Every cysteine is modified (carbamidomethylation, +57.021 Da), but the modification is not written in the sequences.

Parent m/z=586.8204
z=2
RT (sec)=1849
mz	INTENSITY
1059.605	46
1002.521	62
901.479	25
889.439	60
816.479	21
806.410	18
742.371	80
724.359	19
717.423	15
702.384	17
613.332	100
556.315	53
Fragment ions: y6 = 556.315, y7 = 613.332, y8-H2O = 724.359, y8 = 742.371, y9 = 889.439, y10 = 1002.521
Top hit: AVLFEGPPGTGK
Match confidence: 90%
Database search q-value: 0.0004 | Measured neutral mass: 1171.626 Da | Order not fixed by the main ion series: A1-V2, P7-K12

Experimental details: Sample source (organism): Arabidopsis thaliana. Recorded for this sample: strain: Col-0; time: 2.5 weeks growth; medium: soil, 16 hour photoperiod. Digestion protease: trypsin. Spectra from Q Exactive.